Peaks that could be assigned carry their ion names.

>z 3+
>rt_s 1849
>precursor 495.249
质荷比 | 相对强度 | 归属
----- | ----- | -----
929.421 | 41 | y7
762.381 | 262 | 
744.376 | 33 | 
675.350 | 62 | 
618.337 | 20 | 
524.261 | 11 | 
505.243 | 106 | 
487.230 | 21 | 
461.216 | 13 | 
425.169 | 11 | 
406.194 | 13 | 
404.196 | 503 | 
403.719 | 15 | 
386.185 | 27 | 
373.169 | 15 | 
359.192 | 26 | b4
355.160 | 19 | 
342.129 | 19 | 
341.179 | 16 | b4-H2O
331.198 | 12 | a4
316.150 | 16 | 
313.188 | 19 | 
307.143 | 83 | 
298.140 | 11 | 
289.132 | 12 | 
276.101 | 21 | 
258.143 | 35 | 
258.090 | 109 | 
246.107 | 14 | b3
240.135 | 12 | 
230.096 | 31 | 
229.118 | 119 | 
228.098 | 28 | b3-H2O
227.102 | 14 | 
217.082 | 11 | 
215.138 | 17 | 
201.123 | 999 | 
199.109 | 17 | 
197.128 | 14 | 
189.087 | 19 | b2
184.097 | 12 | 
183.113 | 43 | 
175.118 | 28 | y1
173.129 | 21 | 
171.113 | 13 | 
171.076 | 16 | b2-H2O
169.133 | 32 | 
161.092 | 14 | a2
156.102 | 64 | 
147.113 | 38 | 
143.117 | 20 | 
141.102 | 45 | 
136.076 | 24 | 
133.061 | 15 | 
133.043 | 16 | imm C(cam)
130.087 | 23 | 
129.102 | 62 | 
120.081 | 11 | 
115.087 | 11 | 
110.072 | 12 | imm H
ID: TSGIPVSEIC[Carbamidomethyl]QHR - 0.90
PTMs: carbamidomethylation on C10 | Elemental formula: C61H102N20O21S | Share of listed intensity explained: 7% | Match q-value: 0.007 | Observed mass: 1482.725 Da | Order not fixed by the main ion series: T1-S2, P5-V6, S7-H12

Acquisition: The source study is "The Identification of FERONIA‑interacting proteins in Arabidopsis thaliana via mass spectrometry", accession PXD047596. Organism of origin: Arabidopsis thaliana. Protease: trypsin. Mass spectrometer Q Exactive HF-X, fragmentation HCD.